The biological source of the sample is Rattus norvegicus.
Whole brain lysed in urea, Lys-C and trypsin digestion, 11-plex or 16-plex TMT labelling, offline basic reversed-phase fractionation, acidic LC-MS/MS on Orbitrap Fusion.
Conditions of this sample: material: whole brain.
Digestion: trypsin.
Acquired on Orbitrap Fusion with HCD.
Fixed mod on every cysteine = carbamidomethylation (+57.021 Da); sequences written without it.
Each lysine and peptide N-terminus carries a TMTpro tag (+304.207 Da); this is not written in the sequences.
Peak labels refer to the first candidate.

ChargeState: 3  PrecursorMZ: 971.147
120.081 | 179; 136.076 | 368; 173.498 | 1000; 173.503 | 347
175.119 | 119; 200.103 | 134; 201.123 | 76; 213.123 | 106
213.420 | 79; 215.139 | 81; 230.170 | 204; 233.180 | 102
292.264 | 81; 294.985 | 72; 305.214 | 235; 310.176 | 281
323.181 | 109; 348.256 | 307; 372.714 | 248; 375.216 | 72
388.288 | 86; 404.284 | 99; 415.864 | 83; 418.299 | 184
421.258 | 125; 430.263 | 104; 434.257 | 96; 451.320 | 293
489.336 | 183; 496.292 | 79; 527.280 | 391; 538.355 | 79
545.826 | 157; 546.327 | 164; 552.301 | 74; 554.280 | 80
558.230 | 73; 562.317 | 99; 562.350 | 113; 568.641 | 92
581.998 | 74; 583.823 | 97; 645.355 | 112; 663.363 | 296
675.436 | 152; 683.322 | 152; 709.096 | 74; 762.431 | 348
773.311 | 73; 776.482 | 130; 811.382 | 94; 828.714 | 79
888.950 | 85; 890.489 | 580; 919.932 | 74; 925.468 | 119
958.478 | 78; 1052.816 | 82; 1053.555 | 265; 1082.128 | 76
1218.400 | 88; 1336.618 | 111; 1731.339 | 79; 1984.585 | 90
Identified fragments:
y(1) +R 175.119
y(4) +NHQ 554.280
y(5) +E 683.322
y(6) +Q 811.382
b(1) +E 434.257
b(2) +Q 562.317
b(3) +T 663.363
b(4) +V 762.431
b(5) +Q 890.489
b(6) +Y 1053.555
y(11)-CH4SO 1336.618
b(3)-H2O 645.355
immonium Y 136.076
cleaved tag 305.214
Candidate: EQTVQYILTMVDDM[+15.9949]LQENHQR (prob. 60%) / EQTVQYILTM[+15.9949]VDDMLQENHQR (prob. 40%)
Source protein: V-type proton ATPase subunit H (Atp6v1h, A0A8I5ZWI2); Taxon: Rattus norvegicus; Neutral mass: 2910.419 Da